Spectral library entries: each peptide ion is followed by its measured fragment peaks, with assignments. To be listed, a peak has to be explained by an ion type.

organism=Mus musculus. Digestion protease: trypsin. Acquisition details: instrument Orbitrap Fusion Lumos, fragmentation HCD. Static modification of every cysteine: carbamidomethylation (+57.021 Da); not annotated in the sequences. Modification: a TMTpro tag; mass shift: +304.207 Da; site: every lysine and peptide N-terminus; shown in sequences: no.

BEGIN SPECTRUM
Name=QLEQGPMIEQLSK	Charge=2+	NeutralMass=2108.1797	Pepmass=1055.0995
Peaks
305.214   268 = cleaved tag
405.279   232 = a1
433.273   881 = b1
451.320   402 = y1
538.352   773 = y2
546.357   502 = b2
651.438   322 = y3
675.399   1000 = b3
762.468   258 = y4-NH3
779.495   353 = y4
803.459   409 = b4
860.479   277 = b5
908.532   334 = y5
1021.626   210 = y6
1088.571   319 = b7
1201.662   473 = b8
1249.712   276 = y8
1306.728   308 = y9
END SPECTRUM
Chance of being right: 99%

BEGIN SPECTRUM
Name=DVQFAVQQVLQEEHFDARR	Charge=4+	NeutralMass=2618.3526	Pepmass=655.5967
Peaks
101.071   69 = imm. Q
110.071   59 = imm. H
120.081   611 = imm. F
175.119   147 = y1
228.134   53 = internal-VQ
257.125   48 = internal-QQ
305.215   258 = cleaved tag
356.192   38 = internal-VQQ
385.232   39 = y3-NH3
401.210   53 = y6^2+
402.258   132 = y3
420.242   277 = b1
465.731   53 = y7^2+
519.310   280 = b2
530.253   44 = y8^2+
594.284   84 = y9^2+
619.376   43 = a3
647.370   1000 = b3
650.824   255 = y10^2+
700.359   274 = y11^2+
755.384   60 = y12-H2O^2+
755.879   164 = y12-NH3^2+
764.389   342 = y12^2+
766.441   36 = a4
794.439   232 = b4
819.411   122 = y13-H2O^2+
819.905   293 = y13-NH3^2+
828.417   362 = y13^2+
848.448   48 = b5-NH3
865.476   302 = b5
869.438   78 = y14-NH3^2+
877.952   345 = y14^2+
904.960   45 = y15-NH3^2+
913.473   246 = y15^2+
964.543   87 = b6
987.004   166 = y16^2+
1042.470   37 = y8-NH3
1283.615   36 = y10-NH3
END SPECTRUM
Chance of being right: 99%

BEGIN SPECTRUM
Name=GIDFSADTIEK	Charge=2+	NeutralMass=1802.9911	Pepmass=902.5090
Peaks
305.214   365 = cleaved tag
362.235   336 = b1
447.324   175 = a2
451.320   637 = y1
475.320   300 = b2
580.363   471 = y2
590.348   1000 = b3
693.449   201 = y3
737.413   279 = b4
794.495   451 = y4
824.444   269 = b5
895.487   128 = b6
909.523   167 = y5
980.557   127 = y6
1010.513   620 = b7
1067.585   161 = y7
1111.561   341 = b8
1196.638   130 = y8-H2O
1206.635   129 = b9-H2O
1214.656   263 = y8
1224.644   153 = b9
1353.682   199 = b10
END SPECTRUM
Chance of being right: 90%